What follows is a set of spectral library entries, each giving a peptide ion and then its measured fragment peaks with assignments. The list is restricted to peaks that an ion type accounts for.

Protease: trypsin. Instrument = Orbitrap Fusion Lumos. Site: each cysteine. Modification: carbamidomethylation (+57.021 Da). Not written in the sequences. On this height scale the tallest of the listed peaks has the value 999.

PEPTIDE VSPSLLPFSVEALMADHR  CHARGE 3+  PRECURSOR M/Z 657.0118
102.055 50 imm E
104.053 37 imm M
110.071 58 imm H
120.080 144 imm F
157.097 91 internal SP-CO
159.113 233 a2
167.081 88 internal SP-H2O
173.128 56 internal SL-CO
175.118 241 y1
185.092 246 internal SP
187.107 157 b2
201.123 92 internal SL
217.133 167 internal PF-CO
245.129 109 internal PF
280.164 272 internal PSL-H2O
298.175 434 internal PSL
312.177 999 y2
314.151 113 internal PFS-H2O
332.160 135 internal PFS
371.684 82 y6++
411.259 197 internal PSLL
498.237 254 y4
560.270 101 internal PFSVE
629.277 585 y5
686.836 701 y12++
742.375 702 y6
813.402 573 y7
841.475 77 b8
942.447 599 y8
1041.531 162 y9
1128.547 369 y10
1372.660 596 y12
Confidence: firm

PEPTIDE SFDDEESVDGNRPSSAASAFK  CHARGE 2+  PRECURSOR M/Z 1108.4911
120.081 336 imm F
129.102 291 y1-H2O
130.086 201 y1-NH3
147.113 373 y1
207.112 633 a2
231.061 82 internal DD
235.107 230 b2
245.076 121 internal DE
259.092 71 internal EE
263.102 48 internal FD
276.169 83 y2-H2O
294.181 656 y2
328.172 50 internal GNR
350.134 160 b3
360.103 150 internal DDE
365.218 223 y3
374.121 80 internal DEE
378.129 65 internal FDD
447.146 48 b4-H2O
452.248 266 y4
465.160 211 b4
523.289 137 y5
576.189 141 b5-H2O
594.206 101 b5
705.235 88 b6-H2O
723.245 52 b6
747.372 67 y15++
792.264 57 b7-H2O
865.441 203 y9
925.418 58 y18-NH3++
1099.978 115 p-NH3++
1175.582 53 y12-NH3
1192.603 999 y12
1290.598 76 y13-NH3
1307.634 356 y13
1351.537 146 b12
1406.702 139 y14
1476.700 55 y15-NH3
1622.773 129 y16
1733.816 60 y17-H2O
1751.817 242 y17
1866.837 212 y18
Confidence: firm

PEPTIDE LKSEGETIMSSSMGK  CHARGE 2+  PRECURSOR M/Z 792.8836
129.102 999 y1-H2O
130.085 42 y1-NH3
147.113 74 y1
186.125 37 y2-H2O
204.134 159 y2
225.160 36 b2-NH3
242.186 159 b2
276.100 44 internal SMG
329.219 42 b3
335.174 62 y3
422.203 75 y4
509.238 95 y5
596.267 155 y6
727.312 226 y7
840.399 75 y8
941.439 86 y9
1127.503 165 y11
1256.554 78 y12
1325.558 34 y13-H2O
1343.573 420 y13
1471.673 170 y14
Confidence: firm